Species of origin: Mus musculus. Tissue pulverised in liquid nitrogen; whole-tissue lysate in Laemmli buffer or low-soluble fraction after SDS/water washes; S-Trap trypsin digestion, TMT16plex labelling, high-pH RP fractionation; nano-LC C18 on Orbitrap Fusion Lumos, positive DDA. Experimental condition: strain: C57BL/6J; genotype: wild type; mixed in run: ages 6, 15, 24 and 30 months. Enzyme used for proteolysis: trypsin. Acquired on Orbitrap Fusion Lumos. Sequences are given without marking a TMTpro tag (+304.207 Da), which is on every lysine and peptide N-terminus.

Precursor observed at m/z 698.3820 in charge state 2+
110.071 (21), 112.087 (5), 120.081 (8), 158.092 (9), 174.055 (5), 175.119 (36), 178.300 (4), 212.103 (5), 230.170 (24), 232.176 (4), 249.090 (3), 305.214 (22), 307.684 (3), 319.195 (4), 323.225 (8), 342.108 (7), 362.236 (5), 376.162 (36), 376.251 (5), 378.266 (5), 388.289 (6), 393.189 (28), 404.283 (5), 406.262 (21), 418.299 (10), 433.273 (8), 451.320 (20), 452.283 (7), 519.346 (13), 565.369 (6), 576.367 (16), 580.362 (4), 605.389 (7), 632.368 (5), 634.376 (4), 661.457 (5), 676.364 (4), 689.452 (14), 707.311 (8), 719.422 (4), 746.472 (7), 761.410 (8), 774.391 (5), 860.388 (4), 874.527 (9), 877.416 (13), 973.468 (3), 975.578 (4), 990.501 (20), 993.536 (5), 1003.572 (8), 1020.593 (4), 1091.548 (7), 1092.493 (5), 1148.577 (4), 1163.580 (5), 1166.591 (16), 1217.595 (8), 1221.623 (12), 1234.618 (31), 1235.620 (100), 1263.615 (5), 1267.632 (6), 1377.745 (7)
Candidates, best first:
1. TLGLGQEW[+31.9898]R (90%)
Mods: dioxidation on W8 | Monoisotopic mass: 1394.7479 Da | Mass error: +1.1 ppm | Explained intensity: 40% | Cleavages seen: 8 of 8 | From protein: Multifunctional procollagen lysine hydroxylase and glycosyltransferase LH3 (Plod3, Q9R0E1) | Measured neutral mass: 1394.749 Da
Ion assignments: y2-NH3 376.162, y1 175.119, y2 393.189, whole tag 305.214, b1 406.262, y8 990.501, b3 576.367, b4 689.452, b2 519.346, y7 877.416, b6 874.527, y1-NH3 158.092, b7 1003.572, y5 707.311, b5 746.472, a4 661.457, a1 378.266, immonium R-NH3 112.087, y7-NH3 860.388, a7 975.578, y8-NH3 973.468